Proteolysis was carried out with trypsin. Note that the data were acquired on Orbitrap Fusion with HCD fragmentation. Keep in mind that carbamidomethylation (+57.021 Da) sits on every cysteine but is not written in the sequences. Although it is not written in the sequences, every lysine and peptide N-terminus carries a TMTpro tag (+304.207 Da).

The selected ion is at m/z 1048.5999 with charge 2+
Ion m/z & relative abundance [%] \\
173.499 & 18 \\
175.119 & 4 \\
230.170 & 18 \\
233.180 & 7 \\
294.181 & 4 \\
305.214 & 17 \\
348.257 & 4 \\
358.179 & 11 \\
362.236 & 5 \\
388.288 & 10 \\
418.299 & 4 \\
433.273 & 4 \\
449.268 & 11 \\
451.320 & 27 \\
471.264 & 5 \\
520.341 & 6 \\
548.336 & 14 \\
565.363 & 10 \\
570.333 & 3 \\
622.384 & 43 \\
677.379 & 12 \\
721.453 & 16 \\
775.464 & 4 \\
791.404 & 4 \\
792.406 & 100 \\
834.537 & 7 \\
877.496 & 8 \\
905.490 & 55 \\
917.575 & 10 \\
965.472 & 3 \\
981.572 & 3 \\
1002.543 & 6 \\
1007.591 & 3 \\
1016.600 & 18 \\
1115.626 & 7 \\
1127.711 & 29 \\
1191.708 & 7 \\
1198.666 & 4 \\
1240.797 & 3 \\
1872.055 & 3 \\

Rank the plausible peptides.
* GSVEDIPIM[Oxidation]LVGNK | 99%

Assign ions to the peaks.
cleaved tag = 305.214, int PIM[Oxidation] = 358.179, b1 = 362.236, b2 = 449.268, y1 = 451.320, int IPIM[Oxidation] = 471.264, a3 = 520.341, b3 = 548.336, y2 = 565.363, int PIM[Oxidation]LV = 570.333, y3 = 622.384, b4 = 677.379, y4 = 721.453, b5 = 792.406, y5 = 834.537, a6 = 877.496, b6 = 905.490, y6-CH4SO = 917.575, y6 = 981.572, b7 = 1002.543, parent-CH4SO++ = 1016.600, b8 = 1115.626, y8-CH4SO = 1127.711, y8 = 1191.708, b9-CH4SO = 1198.666, y9-CH4SO = 1240.797

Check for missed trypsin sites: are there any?
No.

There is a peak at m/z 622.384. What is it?
m/z 622.384 is due to y3, that is, the last 3 residues (GNK), charge 1+.